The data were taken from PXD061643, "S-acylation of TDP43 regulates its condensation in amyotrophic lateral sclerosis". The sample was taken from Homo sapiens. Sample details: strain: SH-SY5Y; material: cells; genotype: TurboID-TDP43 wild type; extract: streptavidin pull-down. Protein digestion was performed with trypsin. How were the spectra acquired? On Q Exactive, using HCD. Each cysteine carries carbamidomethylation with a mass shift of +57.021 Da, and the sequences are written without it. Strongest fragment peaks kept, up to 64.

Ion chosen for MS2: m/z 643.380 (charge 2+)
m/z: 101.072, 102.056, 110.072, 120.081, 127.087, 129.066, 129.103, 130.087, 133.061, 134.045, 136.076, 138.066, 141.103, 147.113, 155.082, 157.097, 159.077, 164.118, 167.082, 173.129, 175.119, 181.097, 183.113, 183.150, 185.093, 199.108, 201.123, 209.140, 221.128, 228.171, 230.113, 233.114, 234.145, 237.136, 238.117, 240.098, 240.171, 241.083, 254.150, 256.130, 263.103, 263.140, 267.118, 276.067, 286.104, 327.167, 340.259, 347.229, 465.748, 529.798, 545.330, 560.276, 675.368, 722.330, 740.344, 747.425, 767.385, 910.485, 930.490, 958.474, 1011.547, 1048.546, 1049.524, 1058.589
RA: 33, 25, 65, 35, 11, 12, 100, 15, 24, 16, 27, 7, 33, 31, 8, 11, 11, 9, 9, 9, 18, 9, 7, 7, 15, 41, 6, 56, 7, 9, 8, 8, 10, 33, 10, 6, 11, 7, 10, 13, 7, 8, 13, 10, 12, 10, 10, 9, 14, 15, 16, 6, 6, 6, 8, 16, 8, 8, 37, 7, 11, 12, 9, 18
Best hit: KVKPSAASIDAAK 55% or VKPSAASIDAAKK 5%
More than one sequence is compatible with the scan.
Measured neutral mass: 1284.745 Da
Matched peaks (best match):
y1-18: 129.10
y1-17: 130.09
y1: 147.11
y2-17: 201.12
b2: 228.17
y10^2+: 465.75
y11^2+: 529.80
y7: 675.37
y10: 930.49
y11: 1058.59